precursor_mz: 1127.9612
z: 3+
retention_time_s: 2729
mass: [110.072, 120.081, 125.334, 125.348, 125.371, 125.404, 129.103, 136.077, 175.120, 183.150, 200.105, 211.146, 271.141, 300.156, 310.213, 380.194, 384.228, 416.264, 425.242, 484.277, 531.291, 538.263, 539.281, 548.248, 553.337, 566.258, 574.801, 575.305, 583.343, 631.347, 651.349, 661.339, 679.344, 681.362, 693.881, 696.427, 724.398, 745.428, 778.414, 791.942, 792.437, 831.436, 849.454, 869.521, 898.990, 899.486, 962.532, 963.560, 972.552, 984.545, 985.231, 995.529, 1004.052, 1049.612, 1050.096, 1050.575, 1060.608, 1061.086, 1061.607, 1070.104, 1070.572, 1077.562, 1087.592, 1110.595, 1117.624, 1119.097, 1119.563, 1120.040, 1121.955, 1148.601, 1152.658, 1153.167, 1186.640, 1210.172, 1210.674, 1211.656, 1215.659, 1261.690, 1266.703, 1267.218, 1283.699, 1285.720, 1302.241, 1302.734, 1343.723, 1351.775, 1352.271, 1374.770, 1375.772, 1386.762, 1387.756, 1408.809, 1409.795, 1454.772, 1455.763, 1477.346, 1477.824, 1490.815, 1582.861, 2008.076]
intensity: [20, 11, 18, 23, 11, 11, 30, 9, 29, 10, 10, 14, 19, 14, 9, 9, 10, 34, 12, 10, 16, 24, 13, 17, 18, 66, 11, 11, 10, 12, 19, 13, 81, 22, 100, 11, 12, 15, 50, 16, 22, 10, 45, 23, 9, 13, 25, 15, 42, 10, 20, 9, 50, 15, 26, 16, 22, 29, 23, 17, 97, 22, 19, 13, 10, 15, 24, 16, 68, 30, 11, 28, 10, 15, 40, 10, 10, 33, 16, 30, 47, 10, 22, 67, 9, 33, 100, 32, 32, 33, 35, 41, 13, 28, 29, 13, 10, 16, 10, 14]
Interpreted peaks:
| m/z | ion |
|---|---|
| 175.120 | y1 |
| 2008.076 | y17 |
| 1061.086 | y18^2 |
| 1117.624 | y19^2 |
| 1409.795 | y24^2 |
| 1148.601 | b10 |
| 1261.690 | b11 |
| 1374.770 | b12 |
| 995.529 | y17-H2O^2 |
| 1121.955 | prec-H2O^3 |
| 120.081 | F immonium |
| 1375.772 | b12+i |
Candidates:
1. SEISFNLIMIILTVQTMTEKM(ox)KEIAARVR, probability 45%
2. SEISFNLIMIILTVQTM(ox)TEKMKEIAARVR, probability 15%
Observed mass: 3380.862 Da

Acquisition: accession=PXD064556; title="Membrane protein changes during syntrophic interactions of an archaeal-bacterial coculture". Species in the dataset: Nitratidesulfovibrio vulgaris str. Hildenborough and Methanococcus maripaludis S2. Sample conditions: material: whole cells; medium: CCMA medium, anaerobic, 37 °C; time: stationary phase. Proteolytic enzyme: trypsin. Which instrument and fragmentation? Orbitrap Exploris 480 and HCD.